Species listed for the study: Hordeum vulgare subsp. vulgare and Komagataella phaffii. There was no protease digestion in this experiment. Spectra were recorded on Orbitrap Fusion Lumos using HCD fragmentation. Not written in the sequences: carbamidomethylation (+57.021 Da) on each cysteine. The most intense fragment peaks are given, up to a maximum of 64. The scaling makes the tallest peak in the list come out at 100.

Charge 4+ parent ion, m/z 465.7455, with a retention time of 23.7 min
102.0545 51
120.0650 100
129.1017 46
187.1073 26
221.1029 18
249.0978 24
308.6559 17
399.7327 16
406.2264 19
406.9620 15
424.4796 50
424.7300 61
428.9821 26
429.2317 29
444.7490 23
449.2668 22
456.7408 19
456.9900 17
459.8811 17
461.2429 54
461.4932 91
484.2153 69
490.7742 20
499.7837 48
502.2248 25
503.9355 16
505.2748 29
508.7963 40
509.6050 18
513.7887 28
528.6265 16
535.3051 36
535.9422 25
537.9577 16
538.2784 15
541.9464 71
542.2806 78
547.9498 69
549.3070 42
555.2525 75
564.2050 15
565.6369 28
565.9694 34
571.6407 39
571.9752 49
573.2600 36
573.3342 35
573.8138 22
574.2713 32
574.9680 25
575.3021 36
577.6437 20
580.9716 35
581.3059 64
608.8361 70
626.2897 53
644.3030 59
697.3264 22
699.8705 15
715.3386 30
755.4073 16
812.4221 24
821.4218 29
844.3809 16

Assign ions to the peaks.
120.0650  y1
444.7490  y8++
508.7963  y9++
608.8361  y11++
406.2264  y11+++
577.6437  y16+++
502.2248  b4
573.2600  b5
644.3030  b6
715.3386  b7
844.3809  b8
509.6050  b14+++
821.4218  b15++
547.9498  b15+++
580.9716  b16+++
484.2153  b4-H2O
555.2525  b5-H2O
626.2897  b6-H2O
697.3264  b7-H2O
812.4221  b15-H2O++
102.0545  a1
461.2429  precursor-H2O++++
461.4932  precursor-NH3++++
581.3059  b16+++ isotope

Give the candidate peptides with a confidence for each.
ETRDAAAEKARQAKDVT
Confidence in the match: 99%

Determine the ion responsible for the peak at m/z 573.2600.
m/z 573.2600 = b5; the first 5 residues (ETRDA), charge 1+.